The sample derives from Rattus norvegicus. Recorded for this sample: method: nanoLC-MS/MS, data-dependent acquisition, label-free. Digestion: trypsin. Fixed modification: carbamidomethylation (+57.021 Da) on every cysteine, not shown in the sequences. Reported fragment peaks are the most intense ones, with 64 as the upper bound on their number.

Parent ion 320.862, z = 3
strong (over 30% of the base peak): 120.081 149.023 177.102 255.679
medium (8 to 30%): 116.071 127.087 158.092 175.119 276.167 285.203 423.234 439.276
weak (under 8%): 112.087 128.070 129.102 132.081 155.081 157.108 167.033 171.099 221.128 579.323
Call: RKPGVFTR (confidence 0.99)
Elemental formula: C43H73N15O10
Calculated mass: 959.5665 Da
Intensity explained: 33%
Backbone bonds with an ion: 6 of 7
Measured neutral mass: 959.564 Da
Order not shown by the fragments: R1-K2
What each peak is: [(175.119, "y1+"), (276.167, "y2+"), (423.234, "y3+"), (579.323, "y5+"), (285.203, "b2+"), (439.276, "b4+"), (157.108, "y1-H2O+"), (158.092, "y1-NH3+"), (112.087, "immonium R-NH3"), (120.081, "immonium F")]